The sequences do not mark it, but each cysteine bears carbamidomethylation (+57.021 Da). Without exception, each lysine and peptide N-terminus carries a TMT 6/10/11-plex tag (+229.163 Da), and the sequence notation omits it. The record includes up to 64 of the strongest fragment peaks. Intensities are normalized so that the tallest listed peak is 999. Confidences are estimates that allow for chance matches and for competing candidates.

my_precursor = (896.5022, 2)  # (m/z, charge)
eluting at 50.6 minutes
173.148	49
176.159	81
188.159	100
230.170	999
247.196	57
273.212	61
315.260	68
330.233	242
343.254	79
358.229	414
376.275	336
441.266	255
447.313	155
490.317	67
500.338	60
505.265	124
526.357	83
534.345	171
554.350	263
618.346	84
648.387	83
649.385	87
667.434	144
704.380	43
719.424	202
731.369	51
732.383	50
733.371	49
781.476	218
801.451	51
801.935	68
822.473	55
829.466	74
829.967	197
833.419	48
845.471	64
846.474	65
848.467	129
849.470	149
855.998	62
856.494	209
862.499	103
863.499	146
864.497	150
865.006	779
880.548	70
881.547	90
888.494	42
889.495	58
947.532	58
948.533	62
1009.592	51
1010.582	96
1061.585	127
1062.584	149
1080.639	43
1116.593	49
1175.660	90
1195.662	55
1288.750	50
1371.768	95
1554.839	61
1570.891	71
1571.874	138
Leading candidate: QM[Oxidation]LLNVEANSAK
Match confidence: confident
PTMs: oxidation on M2; Elemental formula: C71[13C]8H136N18[15N]2O24S; Theoretical neutral mass: 1790.9966 Da; Intensity explained: 53%; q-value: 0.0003; Neutral mass: 1790.990 Da; Stretches of unproven order: none
Explained peaks:
mz,ion
376.28,y1
447.31,y2
534.35,y3
648.39,y4
719.42,y5
848.47,y6
947.53,y7
1061.59,y8
358.23,b1
505.27,b2
618.35,b3
845.47,b5
441.27,b2-CH4SO
554.35,b3-CH4SO
667.43,b4-CH4SO
781.48,b5-CH4SO
880.55,b6-CH4SO
1009.59,b7-CH4SO
330.23,a1
230.17,cleaved tag
846.47,b5 M+1
948.53,y7 M+1
1062.58,y8 M+1

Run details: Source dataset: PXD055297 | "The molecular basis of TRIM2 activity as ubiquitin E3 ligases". The study's record names Homo sapiens and Mus musculus. Protein digestion was performed with trypsin. Precursor fragmentation: HCD.